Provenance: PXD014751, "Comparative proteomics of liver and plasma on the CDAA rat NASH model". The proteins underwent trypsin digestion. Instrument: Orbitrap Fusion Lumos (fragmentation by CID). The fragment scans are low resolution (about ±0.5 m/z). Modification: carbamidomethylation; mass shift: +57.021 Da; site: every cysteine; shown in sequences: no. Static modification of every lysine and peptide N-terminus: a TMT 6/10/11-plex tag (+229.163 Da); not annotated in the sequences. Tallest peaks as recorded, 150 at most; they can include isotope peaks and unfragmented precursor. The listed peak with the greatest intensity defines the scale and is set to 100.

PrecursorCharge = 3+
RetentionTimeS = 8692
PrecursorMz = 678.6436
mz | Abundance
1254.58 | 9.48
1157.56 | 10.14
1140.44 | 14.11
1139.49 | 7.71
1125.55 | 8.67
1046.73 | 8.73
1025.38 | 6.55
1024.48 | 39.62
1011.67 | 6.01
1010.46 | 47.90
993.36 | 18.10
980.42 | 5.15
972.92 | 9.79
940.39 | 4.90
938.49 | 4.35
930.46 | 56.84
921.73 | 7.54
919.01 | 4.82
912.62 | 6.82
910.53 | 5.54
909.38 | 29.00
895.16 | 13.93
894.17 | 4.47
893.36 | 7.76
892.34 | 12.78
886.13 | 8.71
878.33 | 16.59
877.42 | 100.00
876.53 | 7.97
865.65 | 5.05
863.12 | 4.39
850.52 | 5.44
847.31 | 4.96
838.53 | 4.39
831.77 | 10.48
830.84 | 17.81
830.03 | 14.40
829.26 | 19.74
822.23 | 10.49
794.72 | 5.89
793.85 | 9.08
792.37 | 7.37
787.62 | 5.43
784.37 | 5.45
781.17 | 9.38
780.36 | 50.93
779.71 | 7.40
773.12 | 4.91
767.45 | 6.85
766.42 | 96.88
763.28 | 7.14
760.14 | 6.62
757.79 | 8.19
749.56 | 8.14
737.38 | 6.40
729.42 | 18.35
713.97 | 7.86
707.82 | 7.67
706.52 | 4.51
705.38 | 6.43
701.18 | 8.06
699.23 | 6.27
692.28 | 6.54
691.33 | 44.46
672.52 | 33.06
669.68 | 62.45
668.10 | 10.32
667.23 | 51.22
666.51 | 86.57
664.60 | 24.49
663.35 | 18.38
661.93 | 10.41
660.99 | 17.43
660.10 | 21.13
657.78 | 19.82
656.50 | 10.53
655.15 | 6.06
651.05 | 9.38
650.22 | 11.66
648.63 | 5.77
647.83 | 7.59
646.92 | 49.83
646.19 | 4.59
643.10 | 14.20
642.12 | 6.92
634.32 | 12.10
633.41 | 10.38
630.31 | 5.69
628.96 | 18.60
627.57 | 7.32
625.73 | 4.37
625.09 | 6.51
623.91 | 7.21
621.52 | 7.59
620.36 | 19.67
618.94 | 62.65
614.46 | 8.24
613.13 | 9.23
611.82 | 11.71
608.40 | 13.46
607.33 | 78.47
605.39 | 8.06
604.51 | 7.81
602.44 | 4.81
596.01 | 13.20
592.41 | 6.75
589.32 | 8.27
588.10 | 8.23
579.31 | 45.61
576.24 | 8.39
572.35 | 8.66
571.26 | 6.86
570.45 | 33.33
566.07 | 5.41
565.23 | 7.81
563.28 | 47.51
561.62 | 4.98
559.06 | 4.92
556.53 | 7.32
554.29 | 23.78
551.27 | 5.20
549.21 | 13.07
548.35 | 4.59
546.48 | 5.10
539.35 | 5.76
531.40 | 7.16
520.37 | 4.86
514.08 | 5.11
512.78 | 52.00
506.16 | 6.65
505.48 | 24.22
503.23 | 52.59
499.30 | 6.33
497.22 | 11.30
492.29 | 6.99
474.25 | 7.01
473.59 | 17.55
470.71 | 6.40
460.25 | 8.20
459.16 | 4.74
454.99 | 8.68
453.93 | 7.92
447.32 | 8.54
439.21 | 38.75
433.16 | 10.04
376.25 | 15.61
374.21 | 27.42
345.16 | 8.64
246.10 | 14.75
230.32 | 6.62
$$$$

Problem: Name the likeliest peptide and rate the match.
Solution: ETCAWFTENYEQAR (confident, 99%)

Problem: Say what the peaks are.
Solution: y2 = 246.10 | y3 = 374.21 | b2 = 460.25 | y4 = 503.23 | b7++ = 563.28 | y9++ = 579.31 | b8-H2O++ = 618.94 | b3 = 620.36 | b3 13C = 621.52 | a4 or y10-H2O++ = 663.35 | y5 = 666.51 | y10++ = 672.52 | b4 = 691.33 | b4 13C = 692.28 | y11++ = 707.82 | b10++ = 766.42 | y6 = 780.36 | y6 13C = 781.17 | b11++ = 830.84 | y13++ = 838.53 | b5 = 877.42 | b5 13C = 878.33 | y7-NH3 = 892.34 | y7-NH3 13C = 893.36 | b12++ = 895.16 | y7 = 909.38 | y7 13C = 910.53 | b13++ = 930.46 | y8 = 1010.46 | b6 = 1024.48 | b6 13C = 1025.38 | b7 = 1125.55 | y9 = 1157.56 | b8 = 1254.58

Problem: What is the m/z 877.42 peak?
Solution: Identity of m/z 877.42: b5 - the first 5 residues (ETCAW), charge 1+.